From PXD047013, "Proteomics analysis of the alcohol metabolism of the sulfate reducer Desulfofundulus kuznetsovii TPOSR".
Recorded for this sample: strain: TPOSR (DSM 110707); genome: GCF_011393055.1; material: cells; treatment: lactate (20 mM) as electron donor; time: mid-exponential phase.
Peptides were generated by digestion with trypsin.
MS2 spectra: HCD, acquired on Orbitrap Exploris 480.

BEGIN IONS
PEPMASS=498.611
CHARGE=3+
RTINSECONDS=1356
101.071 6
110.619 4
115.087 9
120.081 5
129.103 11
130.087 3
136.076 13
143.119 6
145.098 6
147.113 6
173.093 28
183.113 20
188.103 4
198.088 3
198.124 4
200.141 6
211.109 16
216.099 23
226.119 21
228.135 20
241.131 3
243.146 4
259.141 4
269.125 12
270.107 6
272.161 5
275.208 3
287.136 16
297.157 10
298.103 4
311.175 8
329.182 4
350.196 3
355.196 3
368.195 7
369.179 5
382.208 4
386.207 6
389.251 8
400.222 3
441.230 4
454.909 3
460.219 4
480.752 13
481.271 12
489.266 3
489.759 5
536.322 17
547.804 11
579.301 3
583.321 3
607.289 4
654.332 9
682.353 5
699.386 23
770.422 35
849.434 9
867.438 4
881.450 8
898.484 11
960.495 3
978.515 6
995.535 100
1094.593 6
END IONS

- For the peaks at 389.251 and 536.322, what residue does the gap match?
  Here the gap is 147.071, a match for phenylalanine (F) with its residue mass of 147.068.

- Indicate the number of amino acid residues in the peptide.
  Length: 13 residues.

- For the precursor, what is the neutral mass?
  That works out to 1492.811 Da: (m/z − 1.00728) × 3.

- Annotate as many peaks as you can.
  147.11 y1 +K | 275.21 y2 +K | 389.25 y3 +N | 536.32 y4 +F | 699.39 y5 +Y | 350.20 y5++ | 770.42 y6 +A | 898.48 y7 +Q | 995.54 y8 +P | 1094.59 y9 +V | 547.80 y9++ | 583.32 y10++ +A | 228.14 b2 +LN | 329.18 b3 +T | 400.22 b4 +A | 129.10 y1-H2O | 130.09 y1-NH3 | 682.35 y5-NH3 | 881.45 y7-NH3 | 441.23 y7-NH3++ | 978.52 y8-NH3 | 489.76 y8-NH3++ | 211.11 b2-NH3 | 311.18 b3-H2O | 382.21 b4-H2O | 200.14 a2 | 145.10 TA-CO internal | 173.09 TA internal | 188.10 NT-CO internal | 198.09 NT-H2O internal | 198.12 PQ-CO internal | 216.10 NT internal | 226.12 PQ internal | 243.15 NK internal | 269.13 NTA-H2O internal | 272.16 TAV internal | 287.14 NTA internal | 297.16 PQA internal | 386.21 NTAV internal | 460.22 PQAY internal | 607.29 PQAYF internal | 101.07 immonium Q | 120.08 immonium F | 136.08 immonium Y

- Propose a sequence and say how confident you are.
  LNTAVPQAYFNKK
Probability correct: 0.99

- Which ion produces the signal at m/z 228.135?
  At m/z 228.135: b2, corresponding to the first 2 residues (LN), charge 1+.